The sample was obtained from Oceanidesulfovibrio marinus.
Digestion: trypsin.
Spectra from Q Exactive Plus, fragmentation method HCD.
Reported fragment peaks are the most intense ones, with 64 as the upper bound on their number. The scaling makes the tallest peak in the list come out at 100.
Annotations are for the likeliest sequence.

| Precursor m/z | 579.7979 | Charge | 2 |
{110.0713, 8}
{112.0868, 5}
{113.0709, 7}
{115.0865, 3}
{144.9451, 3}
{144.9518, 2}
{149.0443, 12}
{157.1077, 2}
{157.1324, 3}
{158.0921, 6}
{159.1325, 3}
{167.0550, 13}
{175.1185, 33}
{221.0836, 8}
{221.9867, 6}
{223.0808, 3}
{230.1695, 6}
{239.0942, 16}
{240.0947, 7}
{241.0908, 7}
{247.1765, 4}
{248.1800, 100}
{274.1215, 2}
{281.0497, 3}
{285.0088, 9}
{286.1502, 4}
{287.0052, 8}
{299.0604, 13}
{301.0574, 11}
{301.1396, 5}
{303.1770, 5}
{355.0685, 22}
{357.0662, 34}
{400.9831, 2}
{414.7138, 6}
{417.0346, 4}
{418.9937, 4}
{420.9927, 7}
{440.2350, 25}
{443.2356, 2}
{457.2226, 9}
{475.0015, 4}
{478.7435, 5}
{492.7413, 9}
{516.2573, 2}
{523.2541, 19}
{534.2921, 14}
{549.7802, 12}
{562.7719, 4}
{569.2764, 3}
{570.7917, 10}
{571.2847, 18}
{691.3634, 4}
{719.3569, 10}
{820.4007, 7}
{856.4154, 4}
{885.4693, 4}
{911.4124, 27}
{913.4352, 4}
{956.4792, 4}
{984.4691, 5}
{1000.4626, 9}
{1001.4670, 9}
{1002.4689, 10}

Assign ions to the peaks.
y1 +R	175.12
y3 +GA	303.18
y4 +H	440.24
y5 +E	569.28
b4	719.36
b5 +H	856.42
b6 +G	913.44
b6^2	457.22
b7 +A	984.47
b7^2	492.74
y1-H2O	157.11
y1-NH3	158.09
y3-NH3	286.15
a4	691.36
a7	956.48
parent-H2O^2	570.79
parent-NH3^2	571.28
imm H	110.07
imm R-NH3	112.09
cleaved tag	230.17

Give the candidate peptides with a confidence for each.
[TMT6plex]-IC[Carbamidomethyl]SEHGAR
Certainty: 0.98